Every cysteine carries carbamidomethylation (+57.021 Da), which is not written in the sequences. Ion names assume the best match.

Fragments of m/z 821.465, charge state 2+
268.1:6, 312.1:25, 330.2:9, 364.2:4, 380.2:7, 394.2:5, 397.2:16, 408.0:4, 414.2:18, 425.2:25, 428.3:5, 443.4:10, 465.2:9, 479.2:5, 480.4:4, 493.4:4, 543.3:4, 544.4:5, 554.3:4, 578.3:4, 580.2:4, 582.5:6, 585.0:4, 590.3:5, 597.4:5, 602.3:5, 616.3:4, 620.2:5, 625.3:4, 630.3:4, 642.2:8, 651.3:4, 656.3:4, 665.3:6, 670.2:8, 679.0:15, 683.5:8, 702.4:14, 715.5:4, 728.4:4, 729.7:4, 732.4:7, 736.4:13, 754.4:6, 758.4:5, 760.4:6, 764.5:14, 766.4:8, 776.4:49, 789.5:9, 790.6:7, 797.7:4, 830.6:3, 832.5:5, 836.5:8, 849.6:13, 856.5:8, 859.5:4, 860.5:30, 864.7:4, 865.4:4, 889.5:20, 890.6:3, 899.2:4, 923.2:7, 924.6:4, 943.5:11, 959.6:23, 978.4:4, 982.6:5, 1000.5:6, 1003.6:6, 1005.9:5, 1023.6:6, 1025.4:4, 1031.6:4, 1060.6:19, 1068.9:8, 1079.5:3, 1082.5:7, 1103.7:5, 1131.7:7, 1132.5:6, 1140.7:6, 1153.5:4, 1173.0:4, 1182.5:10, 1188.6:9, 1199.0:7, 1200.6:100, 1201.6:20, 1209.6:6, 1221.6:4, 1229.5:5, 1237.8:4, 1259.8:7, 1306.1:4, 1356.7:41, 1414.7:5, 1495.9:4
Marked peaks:
m/z 414.2: y4
m/z 543.3: y5
m/z 789.5: y7
m/z 860.5: y8
m/z 959.6: y9
m/z 1060.6: y10
m/z 1131.7: y11
m/z 1188.6: y12
m/z 630.3: y13++
m/z 1356.7: y14
m/z 679.0: y14++
m/z 728.4: y15++
m/z 683.5: b8
m/z 1000.5: b11
m/z 1495.9: b16
m/z 397.2: y4-NH3
m/z 268.1: b3-H2O
m/z 493.4: b6-H2O
m/z 764.5: b9-H2O
m/z 554.3: a7
m/z 1200.6: a13
Suggested sequence: VSVPAGATVAFVEGPIK (secure)
Theoretical neutral mass: 1640.9138 Da
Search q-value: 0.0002
Measured neutral mass: 1640.915 Da
Residues whose order the peaks leave open: V1-S2, G14-I16

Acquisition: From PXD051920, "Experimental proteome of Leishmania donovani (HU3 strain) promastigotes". Taxonomy: Leishmania donovani. The sample: strain: HU3; material: promastigote cells; time: mid-logarithmic growth phase; medium: RPMI with 10% fetal bovine serum and hemin. The enzyme used for digestion was trypsin. Instrument | LTQ Orbitrap Velos. Fragment masses are of low resolution, good to about 0.5 m/z.